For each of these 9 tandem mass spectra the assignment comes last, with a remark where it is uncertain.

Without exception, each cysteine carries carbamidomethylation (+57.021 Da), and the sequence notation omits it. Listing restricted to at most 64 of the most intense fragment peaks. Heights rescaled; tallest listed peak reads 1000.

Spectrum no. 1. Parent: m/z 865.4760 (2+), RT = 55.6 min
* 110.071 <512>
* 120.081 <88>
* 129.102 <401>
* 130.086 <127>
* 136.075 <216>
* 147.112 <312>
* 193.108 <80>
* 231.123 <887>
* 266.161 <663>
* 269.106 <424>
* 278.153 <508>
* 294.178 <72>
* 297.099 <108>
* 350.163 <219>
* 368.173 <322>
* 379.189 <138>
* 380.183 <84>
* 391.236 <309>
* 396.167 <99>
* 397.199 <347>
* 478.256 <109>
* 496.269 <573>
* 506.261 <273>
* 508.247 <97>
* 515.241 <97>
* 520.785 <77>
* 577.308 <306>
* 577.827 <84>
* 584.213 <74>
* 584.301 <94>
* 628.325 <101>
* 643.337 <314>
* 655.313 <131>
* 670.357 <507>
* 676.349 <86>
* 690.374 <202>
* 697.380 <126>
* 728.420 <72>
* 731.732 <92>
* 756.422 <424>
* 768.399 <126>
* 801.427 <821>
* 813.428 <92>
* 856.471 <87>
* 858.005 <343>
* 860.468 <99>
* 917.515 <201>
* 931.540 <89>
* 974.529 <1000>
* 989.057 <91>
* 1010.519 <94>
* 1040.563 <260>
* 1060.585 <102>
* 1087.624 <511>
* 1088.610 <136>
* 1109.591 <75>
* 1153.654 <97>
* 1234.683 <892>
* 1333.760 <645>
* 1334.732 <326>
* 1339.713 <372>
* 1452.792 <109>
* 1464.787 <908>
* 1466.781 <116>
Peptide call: KHMVFLGGAVLADIMK
Assignment confidence: 0.99
Precursor mass error: -2.6 ppm
Share of listed intensity explained: 76%
Measured neutral mass: 1728.937 Da
Order not fixed by the main ion series: G8-V10
Peak annotations:
  974.529 y10
  1464.787 y14
  1234.683 y12
  801.427 y15 2+
  266.161 b2
  1333.760 y13
  496.269 b4
  110.071 immonium H
  1087.624 y11
  278.153 y2
  670.357 b13 2+
  269.106 int HM
  756.422 b6
  129.102 y1-H2O
  1339.713 b13
  397.199 b3
  368.173 int HMV
  643.337 b5
  147.112 y1
  391.236 y3
  577.308 y5
  506.261 y4
  1040.563 b10
  690.374 y6
  917.515 y9
  379.189 b3-H2O
  130.086 y1-NH3
  478.256 b4-H2O
  1452.792 b14
  515.241 int HMVF
  1153.654 b11
  813.428 b7
  120.081 immonium F
  856.471 precursor-H2O 2+
  520.785 b10 2+
  728.420 a6

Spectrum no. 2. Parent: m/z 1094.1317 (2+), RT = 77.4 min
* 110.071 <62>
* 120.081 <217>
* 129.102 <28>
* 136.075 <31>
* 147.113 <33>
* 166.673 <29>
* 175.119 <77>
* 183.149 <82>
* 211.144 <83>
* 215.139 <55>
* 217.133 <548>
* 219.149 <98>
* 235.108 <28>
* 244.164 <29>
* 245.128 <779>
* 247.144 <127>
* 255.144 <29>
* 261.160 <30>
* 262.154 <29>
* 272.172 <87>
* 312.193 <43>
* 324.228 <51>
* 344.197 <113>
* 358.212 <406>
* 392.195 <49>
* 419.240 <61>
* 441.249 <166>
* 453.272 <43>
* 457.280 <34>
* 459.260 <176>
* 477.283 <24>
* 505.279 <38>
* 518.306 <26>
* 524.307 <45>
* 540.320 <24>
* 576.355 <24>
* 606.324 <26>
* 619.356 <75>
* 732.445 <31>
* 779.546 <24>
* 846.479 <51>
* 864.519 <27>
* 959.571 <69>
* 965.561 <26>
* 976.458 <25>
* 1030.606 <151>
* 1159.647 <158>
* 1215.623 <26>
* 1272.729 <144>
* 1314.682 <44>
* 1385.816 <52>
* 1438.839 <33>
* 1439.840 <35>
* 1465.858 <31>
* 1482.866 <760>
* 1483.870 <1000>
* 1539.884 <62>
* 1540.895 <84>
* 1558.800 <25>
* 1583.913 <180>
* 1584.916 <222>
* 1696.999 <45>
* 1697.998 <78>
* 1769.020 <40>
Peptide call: VFPFLTPILEALNITVFPR
Assignment confidence: 0.99
Precursor mass error: -0.7 ppm
Share of listed intensity explained: 65%
Measured neutral mass: 2186.249 Da
Order not fixed by the main ion series: V1-F2
Peak annotations:
  1483.870 y13 iso1
  1482.866 y13
  358.212 int PFL
  1584.916 y14 iso1
  120.081 immonium F
  1583.913 y14
  459.260 int PFLT
  1159.647 y10
  1030.606 y9
  1272.729 y11
  247.144 b2
  344.197 b3
  219.149 a2
  272.172 y2
  1697.998 y15 iso1
  175.119 y1
  619.356 y5
  959.571 y8
  419.240 y3
  1385.816 y12
  324.228 int PIL
  846.479 y7
  392.195 int FPF
  524.307 int PILEA
  1696.999 y15
  312.193 int LTP
  453.272 int PILE
  1769.020 b16
  505.279 int FPFL
  732.445 y6
  255.144 y2-NH3
  518.306 y4

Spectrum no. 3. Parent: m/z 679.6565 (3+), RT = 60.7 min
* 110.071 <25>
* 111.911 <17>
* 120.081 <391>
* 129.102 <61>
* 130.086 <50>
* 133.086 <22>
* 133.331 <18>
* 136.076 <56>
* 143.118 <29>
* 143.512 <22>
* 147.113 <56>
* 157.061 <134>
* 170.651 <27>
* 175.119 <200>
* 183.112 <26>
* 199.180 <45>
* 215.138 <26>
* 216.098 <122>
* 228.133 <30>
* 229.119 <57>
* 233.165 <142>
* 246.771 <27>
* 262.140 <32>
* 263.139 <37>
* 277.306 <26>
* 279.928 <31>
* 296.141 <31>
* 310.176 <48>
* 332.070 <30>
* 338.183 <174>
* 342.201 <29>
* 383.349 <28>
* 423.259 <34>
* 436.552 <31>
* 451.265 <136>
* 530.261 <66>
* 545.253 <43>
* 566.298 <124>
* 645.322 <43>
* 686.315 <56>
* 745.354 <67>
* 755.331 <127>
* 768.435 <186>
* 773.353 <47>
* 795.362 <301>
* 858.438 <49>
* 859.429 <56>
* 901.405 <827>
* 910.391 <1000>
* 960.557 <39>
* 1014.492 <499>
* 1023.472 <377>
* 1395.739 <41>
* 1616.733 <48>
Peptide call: [Acetyl]-NPVEGFSAGLIDDNDLYR
Assignment confidence: 0.99
Precursor mass error: -0.5 ppm
Share of listed intensity explained: 77%
Measured neutral mass: 2035.948 Da
Order not fixed by the main ion series: P2-F6, A8-G9, D13-N14
Peak annotations:
  910.391 y7
  901.405 b9
  1014.492 b10
  120.081 immonium F
  1023.472 y8
  795.362 y6
  175.119 y1
  338.183 y2
  451.265 y3
  157.061 b1
  755.331 b7-H2O
  566.298 y4
  216.098 int SAG
  745.354 a7
  530.261 int PVEGF
  229.119 int VE
  686.315 b6
  136.076 immonium Y
  773.353 b7
  342.201 int LID

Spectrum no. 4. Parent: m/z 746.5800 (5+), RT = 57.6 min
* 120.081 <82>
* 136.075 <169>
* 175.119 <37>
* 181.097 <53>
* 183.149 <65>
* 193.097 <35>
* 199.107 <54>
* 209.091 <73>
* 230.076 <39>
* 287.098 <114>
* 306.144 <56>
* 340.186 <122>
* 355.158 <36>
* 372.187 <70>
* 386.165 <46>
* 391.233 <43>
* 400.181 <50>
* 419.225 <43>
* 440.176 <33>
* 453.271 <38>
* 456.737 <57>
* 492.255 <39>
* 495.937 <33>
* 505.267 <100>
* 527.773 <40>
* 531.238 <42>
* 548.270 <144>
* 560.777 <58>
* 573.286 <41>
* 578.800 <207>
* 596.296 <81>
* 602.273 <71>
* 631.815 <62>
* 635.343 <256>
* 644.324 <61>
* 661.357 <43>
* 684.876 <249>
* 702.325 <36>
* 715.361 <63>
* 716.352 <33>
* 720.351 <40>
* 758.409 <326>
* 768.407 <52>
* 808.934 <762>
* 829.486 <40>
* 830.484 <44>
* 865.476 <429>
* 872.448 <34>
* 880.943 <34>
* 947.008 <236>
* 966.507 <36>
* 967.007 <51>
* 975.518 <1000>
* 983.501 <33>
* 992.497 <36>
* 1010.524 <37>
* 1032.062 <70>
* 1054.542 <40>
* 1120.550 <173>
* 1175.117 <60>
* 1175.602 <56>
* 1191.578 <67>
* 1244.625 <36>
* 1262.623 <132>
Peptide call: EPPLELKDTDAAVGDN[Deamidated]IGYITFVLFPRHTNASAR
Assignment confidence: 0.80
Other candidates: EPPLELKDTDAAVGDNIGYITFVLFPRHTNASAR at M+1, probability 0.10
Measured neutral mass: 3727.864 Da
Peak annotations for the first candidate:
  975.518 y17 2+
  808.934 y14 2+
  865.476 y15 2+
  758.409 y13 2+
  635.343 y11 2+
  684.876 y12 2+
  947.008 y16 2+
  578.800 y10 2+
  1120.550 b10-H2O
  136.075 immonium Y
  548.270 b5-H2O
  1262.623 b12-H2O
  340.186 int PLE
  505.267 y9 2+
  120.081 immonium F
  596.296 b11-H2O 2+
  209.091 b2-H2O
  1032.062 y18 2+
  1191.578 b11-H2O
  631.815 b12-H2O 2+
  560.777 b10-H2O 2+
  456.737 y8 2+
  1175.602 y21 2+
  306.144 b3-H2O
  199.107 a2
  967.007 y17-NH3 2+
  419.225 b4-H2O
  661.357 b6-H2O
  453.271 int PLEL
  175.119 y1
  992.497 y9-NH3
  966.507 y17-H2O 2+

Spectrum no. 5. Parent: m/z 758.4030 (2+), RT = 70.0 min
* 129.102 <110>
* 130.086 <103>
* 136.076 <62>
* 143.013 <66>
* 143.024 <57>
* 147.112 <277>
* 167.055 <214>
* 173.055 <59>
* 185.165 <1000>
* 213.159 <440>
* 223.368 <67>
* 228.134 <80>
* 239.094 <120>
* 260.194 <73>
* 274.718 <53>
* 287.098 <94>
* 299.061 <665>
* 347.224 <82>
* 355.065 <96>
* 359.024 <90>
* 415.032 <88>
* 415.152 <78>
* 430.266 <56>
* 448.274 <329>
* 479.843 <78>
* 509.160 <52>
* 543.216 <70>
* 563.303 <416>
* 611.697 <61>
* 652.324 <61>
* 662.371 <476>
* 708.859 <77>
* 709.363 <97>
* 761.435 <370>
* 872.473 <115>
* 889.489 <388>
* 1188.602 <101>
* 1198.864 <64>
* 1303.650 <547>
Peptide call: VLN[Deamidated]GNQQVVDTSLK
Assignment confidence: 0.95
Precursor mass error: -1.7 ppm
Share of listed intensity explained: 74%
Measured neutral mass: 1514.791 Da
Order not fixed by the main ion series: G4-Q6
Peak annotations:
  185.165 a2
  1303.650 y12
  662.371 y6
  213.159 b2
  563.303 y5
  889.489 y8
  761.435 y7
  448.274 y4
  147.112 y1
  872.473 y8-NH3
  129.102 y1-H2O
  130.086 y1-NH3
  1188.602 y11
  709.363 y13 2+ iso1
  287.098 int N[Deamidated]GN
  347.224 y3
  228.134 int QV
  415.152 int N[Deamidated]GNQ
  708.859 y13 2+
  260.194 y2
  652.324 y12 2+
  173.055 int N[Deamidated]G
  430.266 y4-H2O

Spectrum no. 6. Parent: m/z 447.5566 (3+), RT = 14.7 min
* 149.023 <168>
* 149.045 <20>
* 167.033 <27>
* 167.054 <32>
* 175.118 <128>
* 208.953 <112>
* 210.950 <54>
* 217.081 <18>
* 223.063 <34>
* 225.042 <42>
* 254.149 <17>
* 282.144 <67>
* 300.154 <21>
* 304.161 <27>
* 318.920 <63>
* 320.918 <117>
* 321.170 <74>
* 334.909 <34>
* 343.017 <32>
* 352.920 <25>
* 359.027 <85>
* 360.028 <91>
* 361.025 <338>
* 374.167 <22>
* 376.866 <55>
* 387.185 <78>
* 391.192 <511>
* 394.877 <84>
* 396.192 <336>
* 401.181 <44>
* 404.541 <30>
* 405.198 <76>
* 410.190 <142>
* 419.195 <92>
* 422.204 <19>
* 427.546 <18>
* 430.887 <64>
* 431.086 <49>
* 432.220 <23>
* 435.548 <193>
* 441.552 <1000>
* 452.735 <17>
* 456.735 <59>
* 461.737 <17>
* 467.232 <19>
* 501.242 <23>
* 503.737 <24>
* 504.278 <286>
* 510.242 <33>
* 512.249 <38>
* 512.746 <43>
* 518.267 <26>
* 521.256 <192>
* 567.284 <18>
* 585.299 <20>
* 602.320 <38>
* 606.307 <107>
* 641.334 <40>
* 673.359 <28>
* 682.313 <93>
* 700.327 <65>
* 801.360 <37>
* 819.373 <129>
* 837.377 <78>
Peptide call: [Acetyl]-EKERDHISER
Assignment confidence: 0.99
Precursor mass error: -0.1 ppm
Share of listed intensity explained: 54%
Measured neutral mass: 1339.648 Da
Order not fixed by the main ion series: E1-K2
Peak annotations:
  441.552 precursor-H2O 3+
  391.192 y3
  504.278 y4
  521.256 y8 2+
  410.190 b6-H2O 2+
  819.373 b6-H2O
  175.118 y1
  682.313 b5-H2O
  419.195 b6 2+
  837.377 b6
  321.170 y5 2+
  282.144 b2-H2O
  700.327 b5
  456.735 y7 2+
  512.746 y8-NH3 2+
  641.334 y5
  512.249 y8-H2O 2+
  510.242 b8-H2O 2+
  304.161 y2
  374.167 y3-NH3
  300.154 b2
  585.299 b4
  217.081 int SE
  567.284 b4-H2O

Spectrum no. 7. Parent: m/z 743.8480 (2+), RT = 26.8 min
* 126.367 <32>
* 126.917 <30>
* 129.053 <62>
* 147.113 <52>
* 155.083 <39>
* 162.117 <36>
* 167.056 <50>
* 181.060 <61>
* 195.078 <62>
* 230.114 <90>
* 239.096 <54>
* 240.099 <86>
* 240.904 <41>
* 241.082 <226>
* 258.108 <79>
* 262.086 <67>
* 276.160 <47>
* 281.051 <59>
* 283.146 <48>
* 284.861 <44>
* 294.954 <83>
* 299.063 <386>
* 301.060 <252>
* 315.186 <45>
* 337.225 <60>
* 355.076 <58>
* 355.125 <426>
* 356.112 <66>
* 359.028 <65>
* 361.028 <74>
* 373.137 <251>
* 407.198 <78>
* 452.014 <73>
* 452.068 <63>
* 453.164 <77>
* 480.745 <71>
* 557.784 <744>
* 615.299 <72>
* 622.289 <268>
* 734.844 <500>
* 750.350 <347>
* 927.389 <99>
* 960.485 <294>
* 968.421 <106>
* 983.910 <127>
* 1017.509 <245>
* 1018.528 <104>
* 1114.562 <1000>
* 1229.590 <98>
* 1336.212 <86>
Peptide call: QEDPGPIQSQMEK
Assignment confidence: 0.99
Precursor mass error: +3.0 ppm
Share of listed intensity explained: 69%
Measured neutral mass: 1485.681 Da
Order not fixed by the main ion series: Q1-E2, P6-I7, S9-Q10
Peak annotations:
  1114.562 y10
  557.784 y10 2+
  734.844 precursor-H2O 2+
  355.125 b3-H2O
  750.350 y6
  960.485 y8
  622.289 y5
  373.137 b3
  1017.509 y9
  241.082 b2-NH3
  1229.590 y11
  230.114 a2
  240.099 b2-H2O
  258.108 b2
  407.198 y3
  453.164 b4-NH3
  615.299 y11 2+
  480.745 y8 2+
  356.112 b3-NH3
  147.113 y1
  276.160 y2
  155.083 int PG

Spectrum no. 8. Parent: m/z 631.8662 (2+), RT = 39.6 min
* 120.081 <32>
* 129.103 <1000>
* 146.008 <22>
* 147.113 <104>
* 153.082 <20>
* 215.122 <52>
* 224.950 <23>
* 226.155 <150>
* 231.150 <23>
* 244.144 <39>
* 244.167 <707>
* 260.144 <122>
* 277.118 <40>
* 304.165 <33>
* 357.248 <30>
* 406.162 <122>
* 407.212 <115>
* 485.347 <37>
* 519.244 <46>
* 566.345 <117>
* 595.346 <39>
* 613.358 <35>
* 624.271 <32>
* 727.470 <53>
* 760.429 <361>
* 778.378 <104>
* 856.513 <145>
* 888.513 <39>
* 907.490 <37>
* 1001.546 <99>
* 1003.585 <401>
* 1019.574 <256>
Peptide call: MKFEELKIPK
Assignment confidence: 0.99
Precursor mass error: +5.9 ppm
Share of listed intensity explained: 83%
Measured neutral mass: 1261.718 Da
Order not fixed by the main ion series: E5-L6
Peak annotations:
  129.103 y1-H2O
  244.167 y2
  1003.585 y8
  1019.574 b8
  226.155 y2-H2O
  856.513 y7
  406.162 int FEE
  260.144 b2
  566.345 y9 2+
  407.212 b3
  147.113 y1
  778.378 b6
  1001.546 b8-H2O
  727.470 y6
  519.244 int FEEL
  277.118 int FE
  485.347 y4
  120.081 immonium F
  357.248 y3

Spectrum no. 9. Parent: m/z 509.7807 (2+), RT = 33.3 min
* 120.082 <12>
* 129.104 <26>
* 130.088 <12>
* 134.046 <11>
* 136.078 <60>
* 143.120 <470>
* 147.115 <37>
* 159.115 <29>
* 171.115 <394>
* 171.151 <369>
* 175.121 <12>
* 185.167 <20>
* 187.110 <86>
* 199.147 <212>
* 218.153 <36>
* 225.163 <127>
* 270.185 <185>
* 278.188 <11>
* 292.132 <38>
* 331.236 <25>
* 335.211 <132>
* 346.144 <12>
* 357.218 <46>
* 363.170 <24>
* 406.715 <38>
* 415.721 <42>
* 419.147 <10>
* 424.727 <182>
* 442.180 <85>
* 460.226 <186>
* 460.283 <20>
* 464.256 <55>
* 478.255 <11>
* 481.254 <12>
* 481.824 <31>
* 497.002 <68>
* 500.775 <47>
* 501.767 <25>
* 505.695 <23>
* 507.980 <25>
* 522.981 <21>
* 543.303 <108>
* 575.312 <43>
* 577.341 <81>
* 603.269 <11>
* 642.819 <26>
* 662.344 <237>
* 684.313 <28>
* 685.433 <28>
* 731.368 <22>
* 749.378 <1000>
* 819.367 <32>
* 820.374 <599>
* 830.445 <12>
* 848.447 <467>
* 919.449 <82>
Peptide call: [Acetyl]-RASSPFRR
Assignment confidence: 0.45
Measured neutral mass: 1017.547 Da
Peak annotations:
  500.775 precursor-H2O 2+
  120.082 immonium F
  175.121 y1

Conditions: Sample organism: Homo sapiens. Enzyme: trypsin. The fragmentation method was HCD.